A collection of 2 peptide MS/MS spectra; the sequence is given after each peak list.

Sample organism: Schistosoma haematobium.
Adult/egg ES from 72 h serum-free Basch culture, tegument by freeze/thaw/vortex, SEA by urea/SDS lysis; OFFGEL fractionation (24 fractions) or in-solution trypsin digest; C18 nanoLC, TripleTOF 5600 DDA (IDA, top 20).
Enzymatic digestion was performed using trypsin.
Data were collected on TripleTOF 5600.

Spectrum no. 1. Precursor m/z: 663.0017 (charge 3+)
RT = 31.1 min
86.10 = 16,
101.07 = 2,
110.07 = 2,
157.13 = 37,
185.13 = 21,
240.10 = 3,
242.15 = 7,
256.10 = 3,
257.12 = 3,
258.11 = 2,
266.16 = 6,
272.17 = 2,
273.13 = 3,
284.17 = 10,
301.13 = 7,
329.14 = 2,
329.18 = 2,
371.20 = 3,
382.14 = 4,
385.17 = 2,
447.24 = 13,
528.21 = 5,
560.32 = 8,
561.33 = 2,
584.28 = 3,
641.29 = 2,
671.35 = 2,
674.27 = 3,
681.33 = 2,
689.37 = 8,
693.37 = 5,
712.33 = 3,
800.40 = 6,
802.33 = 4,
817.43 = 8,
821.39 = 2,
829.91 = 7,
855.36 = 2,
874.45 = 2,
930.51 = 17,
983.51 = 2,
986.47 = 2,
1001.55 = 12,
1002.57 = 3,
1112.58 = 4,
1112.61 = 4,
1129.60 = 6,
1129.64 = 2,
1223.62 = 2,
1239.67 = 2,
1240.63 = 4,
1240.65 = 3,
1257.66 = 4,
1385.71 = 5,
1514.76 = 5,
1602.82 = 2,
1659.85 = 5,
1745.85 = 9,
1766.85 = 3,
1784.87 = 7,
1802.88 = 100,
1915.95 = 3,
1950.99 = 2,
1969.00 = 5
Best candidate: AIGSGSEGAQQALQEIYHK [99%]
Modified residues: none
Monoisotopic mass: 1985.9807 Da
Backbone bonds with an ion: 15 of 18
Annotated peaks: y17 1802.88; a2 157.13; b2 185.13; y7 930.51; immonium L/I 86.10; y3 447.24; y8 1001.55; y2 284.17; y16 1745.85; y5 689.37; y6 817.43; y4 560.32; y15(2+) 829.91; y17-H2O 1784.87; internal YH 301.13; b3 242.15; y6-NH3 800.40; y2-H2O 266.16; y9 1129.60; y12 1385.71; y13 1514.76; y12(2+) 693.37; y10 1257.66; y9-NH3 1112.58; y10-NH3 1240.63; internal LQE 371.20; internal QE-H2O 240.10; internal QQ 257.12; y18 1915.95; b7-H2O 584.28; b9-H2O 712.33; b8-H2O 641.29; b4 329.18; immonium H 110.07; internal QE 258.11; b11 986.47; immonium Q 101.07; y5-H2O 671.35; y15-NH3(2+) 821.39

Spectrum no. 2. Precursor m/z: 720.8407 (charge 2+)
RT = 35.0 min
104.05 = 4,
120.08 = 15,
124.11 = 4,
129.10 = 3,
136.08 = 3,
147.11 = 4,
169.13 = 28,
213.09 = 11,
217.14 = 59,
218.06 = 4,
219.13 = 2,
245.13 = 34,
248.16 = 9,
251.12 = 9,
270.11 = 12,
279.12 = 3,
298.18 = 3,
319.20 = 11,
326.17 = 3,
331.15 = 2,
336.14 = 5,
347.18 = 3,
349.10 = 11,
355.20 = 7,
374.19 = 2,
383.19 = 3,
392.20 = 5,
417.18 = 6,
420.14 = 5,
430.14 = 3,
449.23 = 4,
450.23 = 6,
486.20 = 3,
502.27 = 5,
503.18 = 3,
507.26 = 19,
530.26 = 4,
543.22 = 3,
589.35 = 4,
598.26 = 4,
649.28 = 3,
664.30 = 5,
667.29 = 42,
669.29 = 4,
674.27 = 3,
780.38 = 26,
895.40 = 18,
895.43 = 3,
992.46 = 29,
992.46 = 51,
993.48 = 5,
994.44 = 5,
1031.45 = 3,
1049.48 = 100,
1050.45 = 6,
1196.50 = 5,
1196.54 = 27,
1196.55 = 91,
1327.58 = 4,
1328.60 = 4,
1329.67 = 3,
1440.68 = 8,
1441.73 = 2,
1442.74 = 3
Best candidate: IMFGPDIC[+57.0215]GMATK [99%]
Modified residues: carbamidomethylation on C8
Monoisotopic mass: 1439.6611 Da
Backbone bonds with an ion: 12 of 12
Species: Schistosoma haematobium
Annotated peaks: y10 1049.48; a2 217.14; y6 667.29; b2 245.13; y9 992.46; y11 1196.54; y7 780.38; y5 507.26; y8 895.40; immonium F 120.08; internal GPD 270.11; internal C[+57.0215]GM 349.10; internal PD 213.09; y3 319.20; internal MF-CO 251.12; y2 248.16; internal FGPD 417.18; y4 450.23; internal MFG 336.14; internal C[+57.0215]GMA 420.14; b3 392.20; y12(2+) 664.30; y12 1327.58; immonium M 104.05; y1 147.11; internal C[+57.0215]G 218.06; b4 449.23; y6-H2O 649.28; internal PDIC[+57.0215]G 543.22; internal PDI 326.17; internal GPDI 383.19; internal MF 279.12; y1-H2O 129.10; internal PDIC[+57.0215] 486.20; internal PDIC[+57.0215]GM 674.27; internal IC[+57.0215]G 331.15; b3-H2O 374.19